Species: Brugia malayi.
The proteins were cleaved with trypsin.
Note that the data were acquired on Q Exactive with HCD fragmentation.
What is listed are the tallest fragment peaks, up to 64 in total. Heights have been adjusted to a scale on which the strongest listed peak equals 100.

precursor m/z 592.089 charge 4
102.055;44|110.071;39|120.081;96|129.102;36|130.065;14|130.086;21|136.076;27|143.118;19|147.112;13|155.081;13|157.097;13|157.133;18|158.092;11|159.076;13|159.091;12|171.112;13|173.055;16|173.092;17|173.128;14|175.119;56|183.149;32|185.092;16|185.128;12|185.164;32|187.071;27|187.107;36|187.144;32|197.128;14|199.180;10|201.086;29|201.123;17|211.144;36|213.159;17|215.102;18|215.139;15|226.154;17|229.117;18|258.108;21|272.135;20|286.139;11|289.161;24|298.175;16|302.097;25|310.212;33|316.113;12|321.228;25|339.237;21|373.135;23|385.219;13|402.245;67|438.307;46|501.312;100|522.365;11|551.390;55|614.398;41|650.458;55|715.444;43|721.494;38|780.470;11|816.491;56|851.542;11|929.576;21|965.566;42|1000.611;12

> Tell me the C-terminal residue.
Arginine, R.

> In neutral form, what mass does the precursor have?
First m/z − 1.00728, then × 4: 2364.327 Da.

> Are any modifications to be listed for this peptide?
None.

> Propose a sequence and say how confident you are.
KPIVIVAEDVDGEALTTLVLNR (99%)

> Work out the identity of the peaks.
m/z 175.119: y(1)+
m/z 289.161: y(2)+
m/z 402.245: y(3)+
m/z 501.312: y(4)+
m/z 614.398: y(5)+
m/z 715.444: y(6)+
m/z 816.491: y(7)+
m/z 929.576: y(8)+
m/z 1000.611: y(9)+
m/z 226.154: b(2)+
m/z 339.237: b(3)+
m/z 438.307: b(4)+
m/z 551.390: b(5)+
m/z 650.458: b(6)+
m/z 721.494: b(7)+
m/z 965.566: b(9)+
m/z 158.092: y(1)-NH3+
m/z 272.135: y(2)-NH3+
m/z 385.219: y(3)-NH3+
m/z 321.228: b(3)-H2O+
m/z 211.144: b(4)-NH3++
m/z 143.118: int VA-CO
m/z 157.133: int AL-CO
m/z 159.076: int GE-CO
m/z 171.112: int VA
m/z 173.055: int DG
m/z 173.092: int AE-CO
m/z 185.128: int AL
m/z 185.164: int IV-CO
m/z 187.071: int GE
m/z 187.107: int DV-CO
m/z 187.144: int LT-CO
m/z 197.128: int LT-H2O
m/z 201.086: int AE
m/z 213.159: int IV
m/z 215.102: int DV
m/z 215.139: int LT
m/z 258.108: int GEA
m/z 302.097: int DGE
m/z 310.212: int PIV
m/z 316.113: int AED
m/z 373.135: int DGEA
m/z 522.365: int PIVIV
m/z 102.055: E immonium

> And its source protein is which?
Heat shock protein 60 (D0VBH6), residues 267 to 288; the same sequence is also encoded elsewhere (other genes: 4).